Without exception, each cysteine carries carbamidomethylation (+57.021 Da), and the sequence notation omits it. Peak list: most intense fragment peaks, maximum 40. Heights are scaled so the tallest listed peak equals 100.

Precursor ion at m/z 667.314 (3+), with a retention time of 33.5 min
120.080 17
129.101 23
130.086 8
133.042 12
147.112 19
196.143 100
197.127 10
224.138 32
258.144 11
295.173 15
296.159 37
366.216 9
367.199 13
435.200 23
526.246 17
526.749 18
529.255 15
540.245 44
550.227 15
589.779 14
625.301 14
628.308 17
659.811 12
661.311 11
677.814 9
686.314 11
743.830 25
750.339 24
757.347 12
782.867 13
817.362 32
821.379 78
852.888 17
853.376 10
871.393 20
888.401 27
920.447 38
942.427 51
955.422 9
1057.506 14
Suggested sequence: (-17.03)-QIAAFDENAHVASIDCQK 0.90
Modifications: cyclisation to pyroglutamate on the N-terminus
Calculated monoisotopic mass: 1998.9105 Da
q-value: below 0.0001
Observed mass: 1998.920 Da
Peaks accounted for: 120.080 is F immonium; 129.101 is y1-H2O; 130.086 is y1-NH3; 133.042 is C(cam) immonium; 147.112 is y1; 197.127 is a2; 258.144 is y2-NH3; 296.159 is b3; 367.199 is b4; 435.200 is y3; 529.255 is y9++; 550.227 is y4; 686.314 is y12++; 743.830 is y13++; 750.339 is y6; 817.362 is y14++; 821.379 is y7; 852.888 is y15++; 888.401 is y16++; 920.447 is y8; 1057.506 is y9

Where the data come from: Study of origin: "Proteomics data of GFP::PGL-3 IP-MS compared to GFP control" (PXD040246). The material is from Caenorhabditis elegans. Sample conditions: material: embryos; treatment: heat stress (26 °C); extract: GFP-Trap immunoprecipitation. Protein cleavage by trypsin. The fragmentation method was HCD, and the measurements were made on Orbitrap Exploris 480.